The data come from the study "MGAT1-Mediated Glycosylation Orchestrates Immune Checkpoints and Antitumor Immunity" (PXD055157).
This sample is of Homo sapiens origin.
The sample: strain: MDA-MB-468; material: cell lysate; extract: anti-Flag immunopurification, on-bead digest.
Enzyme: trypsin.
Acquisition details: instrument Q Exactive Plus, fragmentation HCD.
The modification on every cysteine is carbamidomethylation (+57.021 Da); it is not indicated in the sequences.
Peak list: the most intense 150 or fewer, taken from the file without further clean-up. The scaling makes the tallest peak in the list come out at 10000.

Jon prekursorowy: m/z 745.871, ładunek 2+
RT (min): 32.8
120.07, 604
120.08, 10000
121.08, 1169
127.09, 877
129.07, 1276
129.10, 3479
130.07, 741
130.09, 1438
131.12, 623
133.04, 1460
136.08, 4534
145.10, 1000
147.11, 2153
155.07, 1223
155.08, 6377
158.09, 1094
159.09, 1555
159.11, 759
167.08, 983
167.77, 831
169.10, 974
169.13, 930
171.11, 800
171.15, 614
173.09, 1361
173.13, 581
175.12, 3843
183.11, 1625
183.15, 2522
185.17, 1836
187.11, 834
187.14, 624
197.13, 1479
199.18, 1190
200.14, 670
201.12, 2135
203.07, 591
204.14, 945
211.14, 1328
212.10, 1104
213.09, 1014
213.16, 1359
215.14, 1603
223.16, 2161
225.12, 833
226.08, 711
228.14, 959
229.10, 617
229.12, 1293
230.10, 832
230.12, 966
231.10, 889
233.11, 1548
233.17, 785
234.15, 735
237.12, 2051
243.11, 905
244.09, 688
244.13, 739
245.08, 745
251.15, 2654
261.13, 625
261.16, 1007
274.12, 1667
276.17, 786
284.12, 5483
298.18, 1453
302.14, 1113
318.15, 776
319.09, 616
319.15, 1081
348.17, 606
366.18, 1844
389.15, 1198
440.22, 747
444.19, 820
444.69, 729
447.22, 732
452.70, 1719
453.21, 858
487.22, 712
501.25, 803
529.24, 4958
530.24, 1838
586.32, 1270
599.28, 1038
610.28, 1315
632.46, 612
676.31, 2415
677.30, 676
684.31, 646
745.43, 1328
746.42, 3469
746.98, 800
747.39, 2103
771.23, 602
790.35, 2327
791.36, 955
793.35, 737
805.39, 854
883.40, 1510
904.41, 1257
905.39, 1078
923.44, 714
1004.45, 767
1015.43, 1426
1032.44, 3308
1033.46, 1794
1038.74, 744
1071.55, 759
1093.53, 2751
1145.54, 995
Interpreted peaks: 233.11: y2 +VD, 251.15: b2 +HI, 366.18: b3 +D, 529.24: b4 +Y, 676.31: b5 +F, 790.35: b6 +N, 904.41: b7 +N, 452.70: b7²⁺, 1145.54: b9 +QI, 348.17: b3-H2O, 444.19: b7-NH3²⁺, 1015.43: b8-NH3, 223.16: a2, 501.25: a4, 120.08: immonium F, 136.08: immonium Y, 121.08: immonium F+i, 444.69: b7-NH3²⁺+i, 453.21: b7²⁺+i, 530.24: b4+i, 791.36: b6+i
Sequences that fit: {"HIDYFNNQIIVD": "99%"}
Formula: C68H99N17O21
Calculated mass: 1489.7201 Da
Bonds covered: 8 of 11
Protein's organism: Homo sapiens
Precursor neutral mass: 1489.727 Da
Termini: one end was not made by the enzyme
Residues whose order the peaks leave open: H1-I2, Q8-I9, V11-D12